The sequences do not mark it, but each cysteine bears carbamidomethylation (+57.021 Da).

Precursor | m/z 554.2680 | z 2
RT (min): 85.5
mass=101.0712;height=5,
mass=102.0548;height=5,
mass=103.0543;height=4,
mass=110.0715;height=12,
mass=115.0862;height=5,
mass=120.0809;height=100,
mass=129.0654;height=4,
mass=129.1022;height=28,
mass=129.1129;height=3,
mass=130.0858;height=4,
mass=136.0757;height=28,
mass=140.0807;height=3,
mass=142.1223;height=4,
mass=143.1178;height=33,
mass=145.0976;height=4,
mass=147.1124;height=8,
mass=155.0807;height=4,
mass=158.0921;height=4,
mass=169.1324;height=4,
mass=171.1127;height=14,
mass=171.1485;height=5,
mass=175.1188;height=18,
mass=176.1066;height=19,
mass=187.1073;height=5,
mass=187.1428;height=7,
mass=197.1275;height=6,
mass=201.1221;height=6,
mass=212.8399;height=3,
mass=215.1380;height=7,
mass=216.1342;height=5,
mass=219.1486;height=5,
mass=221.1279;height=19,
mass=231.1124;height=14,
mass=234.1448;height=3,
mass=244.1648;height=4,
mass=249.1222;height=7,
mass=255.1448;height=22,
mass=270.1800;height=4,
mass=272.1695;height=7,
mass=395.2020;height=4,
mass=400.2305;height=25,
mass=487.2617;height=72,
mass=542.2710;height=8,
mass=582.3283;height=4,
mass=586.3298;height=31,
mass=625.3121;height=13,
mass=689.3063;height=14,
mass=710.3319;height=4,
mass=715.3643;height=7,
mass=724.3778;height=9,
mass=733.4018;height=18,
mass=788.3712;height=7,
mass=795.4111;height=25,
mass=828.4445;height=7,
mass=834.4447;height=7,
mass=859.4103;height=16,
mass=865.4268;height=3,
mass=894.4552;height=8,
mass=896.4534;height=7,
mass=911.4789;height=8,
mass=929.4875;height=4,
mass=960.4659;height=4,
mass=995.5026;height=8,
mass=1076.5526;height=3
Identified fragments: 120.0809 = Imm-F; 129.1129 = Imm-R; 136.0757 = Imm-Y; 158.0921 = y1-NH3; 175.1188 = y1; 221.1279 = a2; 231.1124 = b2-H2O; 249.1222 = b2; 395.2020 = y3; 542.2710 = y4; 625.3121 = y5-CH4SO; 689.3063 = y5; 724.3778 = y6-CH4SO; 788.3712 = y6; 795.4111 = y7-CH4SO; 859.4103 = y7; 960.4659 = y8
Candidates, best first:
#1 FTAVM[+15.9949]FGYR 99%
Mods: oxidation on M5
Theoretical neutral mass: 1106.5219 Da
Precursor error: -0.4 ppm
Explained intensity: 39%
Bond coverage: 7 of 8
Protein match: Phospholipase ABHD3 (Abhd3, Q91ZH7)
Position in protein: 308-316
Organism: Mus musculus
Precursor neutral mass: 1106.521 Da
Order not shown by the fragments: G7-Y8

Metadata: Origin (species): Mus musculus. Recorded for this sample: genotype: wild type; material: intestine; extract: integral membrane fraction (carbonate-extracted); time: adult. Digest: trypsin.